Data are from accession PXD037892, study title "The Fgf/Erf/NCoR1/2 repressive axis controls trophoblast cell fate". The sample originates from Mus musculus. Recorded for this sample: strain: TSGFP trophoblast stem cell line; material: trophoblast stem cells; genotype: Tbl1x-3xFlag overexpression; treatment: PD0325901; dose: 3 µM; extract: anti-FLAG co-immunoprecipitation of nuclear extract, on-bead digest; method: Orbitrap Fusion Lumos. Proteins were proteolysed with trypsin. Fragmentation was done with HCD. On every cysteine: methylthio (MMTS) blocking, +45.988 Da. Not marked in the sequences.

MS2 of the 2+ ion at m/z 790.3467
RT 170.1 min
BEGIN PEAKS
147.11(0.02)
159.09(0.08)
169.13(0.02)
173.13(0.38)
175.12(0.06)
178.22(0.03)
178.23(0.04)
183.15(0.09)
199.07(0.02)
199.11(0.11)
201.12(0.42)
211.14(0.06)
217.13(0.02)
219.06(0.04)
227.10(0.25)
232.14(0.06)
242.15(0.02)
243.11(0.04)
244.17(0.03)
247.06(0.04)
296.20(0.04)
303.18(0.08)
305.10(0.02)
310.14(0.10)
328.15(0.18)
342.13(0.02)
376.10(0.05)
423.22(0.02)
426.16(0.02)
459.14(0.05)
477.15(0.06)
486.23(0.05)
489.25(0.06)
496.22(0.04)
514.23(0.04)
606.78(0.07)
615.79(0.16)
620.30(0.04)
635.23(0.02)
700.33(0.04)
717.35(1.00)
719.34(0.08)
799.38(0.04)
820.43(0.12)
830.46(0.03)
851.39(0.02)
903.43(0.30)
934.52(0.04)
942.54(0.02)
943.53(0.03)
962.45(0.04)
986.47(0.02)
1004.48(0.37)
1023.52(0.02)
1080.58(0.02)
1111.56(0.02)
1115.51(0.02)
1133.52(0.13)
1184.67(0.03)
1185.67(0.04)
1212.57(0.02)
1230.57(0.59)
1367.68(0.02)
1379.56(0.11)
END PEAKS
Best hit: SLCPETWPMWAGR
Probability correct: 99%
Modified residues: only the fixed ones; Elemental formula: C70H102N18O18S3; Calculated monoisotopic mass: 1578.6782 Da; Share of listed intensity explained: 80%; Bond coverage: 11 of 12; Protein: Unconventional myosin-Ic (Myo1c, Q9WTI7); Residues: 677-689; Taxon: Mus musculus; Measured neutral mass: 1578.679 Da
Annotated peaks: imm. W at 159.09, a2 at 173.13, y1 at 175.12, int PE-CO at 199.11, b2 at 201.12, int CP-CO at 219.06, int PE at 227.10, y2 at 232.14, int CP at 247.06, y3 at 303.18, int PET-H2O at 310.14, int PET at 328.15, int CPE at 376.10, int CPET at 477.15, y4 at 489.25, int PETW at 514.23, y10-H2O 2+ at 606.78, y10 2+ at 615.79, y5 at 620.30, y6-NH3 at 700.33, y6 at 717.35, y7 at 903.43, y8-H2O at 986.47, y8 at 1004.48, y9-H2O at 1115.51, y9 at 1133.52, y10-H2O at 1212.57, y10 at 1230.57, y11 at 1379.56